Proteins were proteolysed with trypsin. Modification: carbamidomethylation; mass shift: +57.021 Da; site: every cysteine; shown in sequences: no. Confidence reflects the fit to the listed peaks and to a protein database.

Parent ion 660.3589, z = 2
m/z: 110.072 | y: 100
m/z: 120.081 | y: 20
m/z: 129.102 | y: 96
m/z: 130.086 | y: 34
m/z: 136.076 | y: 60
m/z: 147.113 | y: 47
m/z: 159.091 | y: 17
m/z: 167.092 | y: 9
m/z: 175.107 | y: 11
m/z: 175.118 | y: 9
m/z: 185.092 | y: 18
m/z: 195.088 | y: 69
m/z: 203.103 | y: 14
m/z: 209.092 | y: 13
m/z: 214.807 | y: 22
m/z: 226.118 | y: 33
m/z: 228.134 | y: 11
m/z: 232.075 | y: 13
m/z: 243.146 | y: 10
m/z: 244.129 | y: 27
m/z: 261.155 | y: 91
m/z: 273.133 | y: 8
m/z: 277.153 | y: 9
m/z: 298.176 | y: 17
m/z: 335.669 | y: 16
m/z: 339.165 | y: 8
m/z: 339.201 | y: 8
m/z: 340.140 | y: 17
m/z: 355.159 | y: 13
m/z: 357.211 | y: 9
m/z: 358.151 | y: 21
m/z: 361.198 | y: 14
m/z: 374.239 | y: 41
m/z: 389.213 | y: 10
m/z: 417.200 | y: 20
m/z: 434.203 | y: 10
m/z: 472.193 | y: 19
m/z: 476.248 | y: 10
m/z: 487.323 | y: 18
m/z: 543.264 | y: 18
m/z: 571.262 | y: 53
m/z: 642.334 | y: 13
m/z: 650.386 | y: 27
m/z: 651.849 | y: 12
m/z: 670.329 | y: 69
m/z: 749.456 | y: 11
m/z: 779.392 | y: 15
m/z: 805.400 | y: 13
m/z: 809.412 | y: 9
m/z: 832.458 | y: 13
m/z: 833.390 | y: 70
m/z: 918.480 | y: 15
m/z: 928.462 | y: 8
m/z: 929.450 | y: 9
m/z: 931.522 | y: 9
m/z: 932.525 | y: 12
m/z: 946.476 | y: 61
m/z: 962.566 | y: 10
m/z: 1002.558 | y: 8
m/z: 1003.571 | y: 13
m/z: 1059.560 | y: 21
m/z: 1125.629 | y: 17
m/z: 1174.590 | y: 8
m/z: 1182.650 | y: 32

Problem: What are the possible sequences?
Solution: HGYNVVYLLNK (confidence 99%)

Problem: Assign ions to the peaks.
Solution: 110.072 imm H, 129.102 y1-H2O, 130.086 y1-NH3, 136.076 imm Y, 147.113 y1, 167.092 a2, 195.088 b2, 228.134 int LN, 243.146 y2-H2O, 244.129 y2-NH3, 261.155 y2, 277.153 int YL, 335.669 b6 2+, 340.140 b3-H2O, 357.211 y3-NH3, 358.151 b3, 374.239 y3, 417.200 b7 2+, 434.203 int GYNV, 472.193 b4, 476.248 int YNVV, 487.323 y4, 543.264 a5, 571.262 b5, 642.334 a6, 650.386 y5, 651.849 parent-NH3 2+, 670.329 b6, 749.456 y6, 805.400 a7, 833.390 b7, 918.480 a8, 928.462 b8-H2O, 929.450 b8-NH3, 946.476 b8, 962.566 y8, 1059.560 b9, 1125.629 y9, 1182.650 y10